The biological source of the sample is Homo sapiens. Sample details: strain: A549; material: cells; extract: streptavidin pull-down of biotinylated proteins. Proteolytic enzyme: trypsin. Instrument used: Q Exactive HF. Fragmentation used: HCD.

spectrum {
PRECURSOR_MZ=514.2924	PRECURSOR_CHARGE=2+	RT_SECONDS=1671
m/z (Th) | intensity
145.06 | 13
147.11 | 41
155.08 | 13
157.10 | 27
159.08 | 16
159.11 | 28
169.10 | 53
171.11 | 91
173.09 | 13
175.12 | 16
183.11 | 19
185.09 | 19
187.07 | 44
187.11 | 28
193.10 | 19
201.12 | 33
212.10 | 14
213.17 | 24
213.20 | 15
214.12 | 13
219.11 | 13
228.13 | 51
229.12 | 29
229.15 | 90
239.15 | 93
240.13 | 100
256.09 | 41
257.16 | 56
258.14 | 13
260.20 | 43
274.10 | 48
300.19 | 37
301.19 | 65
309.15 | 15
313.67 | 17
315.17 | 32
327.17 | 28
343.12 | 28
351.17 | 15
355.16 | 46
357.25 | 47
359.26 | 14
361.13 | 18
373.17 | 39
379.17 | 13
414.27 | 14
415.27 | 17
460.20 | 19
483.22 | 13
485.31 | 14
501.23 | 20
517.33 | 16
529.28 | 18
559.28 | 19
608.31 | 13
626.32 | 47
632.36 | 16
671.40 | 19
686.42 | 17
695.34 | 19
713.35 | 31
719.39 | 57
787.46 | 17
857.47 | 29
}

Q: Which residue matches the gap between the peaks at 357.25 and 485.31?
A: Gap 128.06: glutamine (Q), residue mass 128.06.

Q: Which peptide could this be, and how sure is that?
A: AVGESVQKPL - confident

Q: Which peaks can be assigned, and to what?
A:
171.11,b_2
228.13,b_3
229.15,y_2
357.25,y_3
485.31,y_4
671.40,y_6
857.47,y_8

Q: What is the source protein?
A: UDP-glucose 4-epimerase (GALE, Q14376), residues 93 to 102.

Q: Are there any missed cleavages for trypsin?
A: Zero.

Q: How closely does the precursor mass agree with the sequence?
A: The error is -0.7 ppm, given a calculated m/z of 514.2928.

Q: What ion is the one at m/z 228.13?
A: Ion: b_3. m/z: 228.13. Corresponds to the first 3 residues (AVG), charge 1+.